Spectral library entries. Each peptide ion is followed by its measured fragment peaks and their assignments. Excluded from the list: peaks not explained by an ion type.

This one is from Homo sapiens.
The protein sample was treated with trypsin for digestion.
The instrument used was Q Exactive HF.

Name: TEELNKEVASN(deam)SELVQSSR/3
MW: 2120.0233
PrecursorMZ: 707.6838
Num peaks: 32
159.077 8 internal AS
175.119 21 y1
199.072 9 internal SE-H2O
203.068 10 internal SN(deam)
203.103 65 a2
217.082 12 internal SE
228.135 8 internal LN
231.098 58 b2
243.146 8 internal NK
262.151 11 y2
349.184 34 y3
360.142 24 b3
459.234 8 y4-H2O
460.217 13 y4-NH3
473.220 8 b4
477.243 80 y4
576.311 100 y5
689.396 74 y6
818.438 29 y7
826.402 9 b7-H2O
844.414 40 b7
905.472 36 y8
943.475 24 b8
1014.511 14 b9
1020.497 24 y9
1089.520 7 y10-H2O
1107.531 34 y10
1178.569 27 y11
1216.566 9 b11
1277.636 12 y12
1406.676 9 y13
1432.652 8 b13
Match probability: 99%